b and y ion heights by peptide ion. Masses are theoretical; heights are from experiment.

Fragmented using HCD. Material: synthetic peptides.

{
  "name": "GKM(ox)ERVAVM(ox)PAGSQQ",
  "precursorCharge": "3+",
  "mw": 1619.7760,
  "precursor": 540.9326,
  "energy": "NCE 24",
  "productMz": [147.076, 186.124, 275.135, 362.167, 444.242, 517.760, 566.286, 587.278, 601.805, 630.315, 673.831, 737.861, 788.408, 887.477, 1034.512],
  "rel_int": [99, 3, 5, 1, 3, 28, 2, 4, 40, 48, 68, 100, 2, 4, 10],
  "assignment": ["y1", "b2", "y2", "y3", "b8++", "b9++", "b10++", "y6", "b11++", "b12++", "b13++", "b14++", "b7", "b8", "b9"]
}

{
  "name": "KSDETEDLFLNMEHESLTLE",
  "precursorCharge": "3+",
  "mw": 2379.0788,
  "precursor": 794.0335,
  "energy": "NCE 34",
  "productMz": [148.060, 216.134, 261.145, 331.161, 362.192, 403.164, 459.706, 460.204, 533.240, 561.251, 589.782, 690.294, 712.324, 805.321, 845.375, 909.896, 918.405, 953.412, 1009.954, 1060.478, 1065.474, 1178.558],
  "rel_int": [100, 5, 68, 9, 6, 1, 2, 6, 3, 4, 1, 8, 1, 22, 14, 25, 24, 26, 7, 6, 19, 6],
  "assignment": ["y1", "b2", "y2", "b3", "y3", "b7++", "b8++", "b4", "b9++", "b5", "b10++", "b6", "b12++", "b7", "b14++", "b15++", "b8", "b16++", "b17++", "b18++", "b9", "b10"]
}

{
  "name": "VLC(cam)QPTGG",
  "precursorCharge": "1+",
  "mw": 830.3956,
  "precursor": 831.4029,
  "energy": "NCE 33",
  "productMz": [133.061, 213.160, 234.108, 331.161, 373.190, 459.220, 501.249, 598.302, 619.250],
  "rel_int": [1, 29, 23, 100, 42, 7, 9, 2, 3],
  "assignment": ["y2", "b2", "y3", "y4", "b3", "y5", "b4", "b5", "y6"]
}

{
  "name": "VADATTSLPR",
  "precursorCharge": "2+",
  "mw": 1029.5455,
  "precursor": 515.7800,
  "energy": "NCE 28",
  "productMz": [171.113, 175.119, 272.172, 286.140, 337.695, 357.177, 385.256, 458.225, 466.246, 472.288, 573.336, 674.383, 745.420, 860.447, 931.484],
  "rel_int": [65, 3, 21, 52, 2, 13, 10, 5, 1, 29, 55, 63, 31, 100, 32],
  "assignment": ["b2", "y1", "y2", "b3", "y6++", "b4", "y3", "b5", "y9++", "y4", "y5", "y6", "y7", "y8", "y9"]
}